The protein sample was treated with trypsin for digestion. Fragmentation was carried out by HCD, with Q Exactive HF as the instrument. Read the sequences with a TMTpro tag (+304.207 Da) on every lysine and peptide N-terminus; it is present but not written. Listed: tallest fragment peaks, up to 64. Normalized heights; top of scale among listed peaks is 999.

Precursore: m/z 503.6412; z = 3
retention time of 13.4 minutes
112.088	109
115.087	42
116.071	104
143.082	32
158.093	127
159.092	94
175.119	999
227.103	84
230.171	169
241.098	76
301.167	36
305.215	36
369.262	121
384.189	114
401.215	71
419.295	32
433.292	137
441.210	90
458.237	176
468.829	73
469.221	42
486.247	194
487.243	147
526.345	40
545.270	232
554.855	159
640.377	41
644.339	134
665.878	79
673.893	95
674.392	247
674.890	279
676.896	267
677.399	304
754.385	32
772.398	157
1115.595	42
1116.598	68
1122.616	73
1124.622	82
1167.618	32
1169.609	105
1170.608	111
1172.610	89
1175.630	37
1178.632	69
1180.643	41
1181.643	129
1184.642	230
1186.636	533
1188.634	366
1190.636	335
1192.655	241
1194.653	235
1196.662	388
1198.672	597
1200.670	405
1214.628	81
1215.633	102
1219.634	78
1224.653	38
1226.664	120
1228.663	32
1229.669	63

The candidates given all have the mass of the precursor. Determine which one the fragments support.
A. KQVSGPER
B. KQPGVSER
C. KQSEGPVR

Answer: A
Matching the b and y ions to the spectrum gives 10 for A, 5 for B and 5 for C.

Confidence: high
What each peak is:
| m/z | ion |
|---|---|
| 175.119 | y1 |
| 401.215 | y3 |
| 458.237 | y4 |
| 545.270 | y5 |
| 644.339 | y6 |
| 772.398 | y7 |
| 369.262 | b1²⁺ |
| 433.292 | b2²⁺ |
| 526.345 | b4²⁺ |
| 554.855 | b5²⁺ |
| 158.093 | y1-NH3 |
| 384.189 | y3-NH3 |
| 441.210 | y4-NH3 |
| 754.385 | y7-H2O |
| 112.088 | immonium R-NH3 |
| 305.215 | intact tag |